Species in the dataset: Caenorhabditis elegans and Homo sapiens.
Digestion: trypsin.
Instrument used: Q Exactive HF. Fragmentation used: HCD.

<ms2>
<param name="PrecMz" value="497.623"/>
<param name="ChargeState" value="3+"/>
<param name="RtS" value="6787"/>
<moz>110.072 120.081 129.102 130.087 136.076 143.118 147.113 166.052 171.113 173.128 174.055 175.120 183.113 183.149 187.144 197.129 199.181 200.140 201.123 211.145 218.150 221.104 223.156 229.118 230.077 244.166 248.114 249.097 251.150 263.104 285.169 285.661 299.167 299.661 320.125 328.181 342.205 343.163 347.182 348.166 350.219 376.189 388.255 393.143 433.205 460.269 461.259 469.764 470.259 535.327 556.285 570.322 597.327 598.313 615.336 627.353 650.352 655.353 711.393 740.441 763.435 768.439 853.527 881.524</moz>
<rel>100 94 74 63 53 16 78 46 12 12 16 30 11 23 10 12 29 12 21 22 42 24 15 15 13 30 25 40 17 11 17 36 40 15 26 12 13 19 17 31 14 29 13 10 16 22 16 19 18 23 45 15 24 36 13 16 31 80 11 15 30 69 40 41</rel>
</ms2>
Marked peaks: imm(H) 110.072; imm(F) 120.081; y1-H2O 129.102; y1-NH3 130.087; GL-CO internal 143.118; y1 147.113; GL internal 171.113; y2-H2O 200.140; y2-NH3 201.123; y2 218.150; LH-CO internal 223.156; ID internal 229.118; b2-H2O 248.114; b2-NH3 249.097; LH internal 251.150; DF internal 263.104; b5-H2O++ 299.167; b5-NH3++ 299.661; DFG internal 320.125; IID internal 342.205; b3-H2O 347.182; b3-NH3 348.166; HVL internal 350.219; IDF internal 376.189; y4 388.255; IDFG internal 433.205; b4-H2O 460.269; b8-H2O++ 469.764; b8-NH3++ 470.259; y5 535.327; b5-H2O 597.327; b5-NH3 598.313; b5 615.336; y6 650.352; b6-NH3 711.393; y7 763.435
Proposed sequence: QHVLHIIDFGLAK - high
Monoisotopic mass: 1489.8405 Da; Intensity explained: 59%; Cleavages seen: 7 of 12; From protein: Casein kinase I gamma (csnk-1, Q8WQ99); Position in protein: 163-175; Species: Caenorhabditis elegans; Order not fixed by the main ion series: Q1-H5, G10-L11